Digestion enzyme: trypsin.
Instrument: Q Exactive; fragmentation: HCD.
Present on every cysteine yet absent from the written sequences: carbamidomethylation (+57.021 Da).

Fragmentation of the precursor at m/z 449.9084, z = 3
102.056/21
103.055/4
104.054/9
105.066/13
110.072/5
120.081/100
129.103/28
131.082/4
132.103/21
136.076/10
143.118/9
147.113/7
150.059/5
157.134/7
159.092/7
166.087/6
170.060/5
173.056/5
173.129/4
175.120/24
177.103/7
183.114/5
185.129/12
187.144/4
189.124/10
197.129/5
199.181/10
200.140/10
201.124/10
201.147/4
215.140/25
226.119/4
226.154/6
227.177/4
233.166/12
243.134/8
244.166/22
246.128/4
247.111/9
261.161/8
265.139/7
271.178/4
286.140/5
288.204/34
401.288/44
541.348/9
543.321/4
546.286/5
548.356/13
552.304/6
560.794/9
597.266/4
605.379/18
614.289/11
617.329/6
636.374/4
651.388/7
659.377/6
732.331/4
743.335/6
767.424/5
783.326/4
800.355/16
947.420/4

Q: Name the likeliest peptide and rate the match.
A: NLRDDEGFLIR
ID confidence: confident, 99%

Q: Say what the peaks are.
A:
- 102.06: imm(E)
- 120.08: imm(F)
- 175.12: y1
- 199.18: internal LI-CO
- 200.14: a2
- 201.15: y3++
- 227.18: internal LI
- 233.17: internal FL-CO
- 261.16: internal FL
- 271.18: y2-NH3
- 288.20: y2
- 401.29: y3
- 548.36: y4
- 560.79: y9++
- 597.27: b5-NH3
- 605.38: y5
- 614.29: b5
- 617.33: y10++
- 743.34: b6
- 783.33: b7-NH3
- 800.36: b7
- 947.42: b8

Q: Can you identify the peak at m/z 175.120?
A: m/z 175.120 corresponds to y1, i.e. the last residue (R), charge 1+.

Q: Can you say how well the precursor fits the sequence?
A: The calculated m/z is 449.9054, so the error is +6.7 ppm.

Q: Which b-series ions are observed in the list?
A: b5, b6, b7 and b8.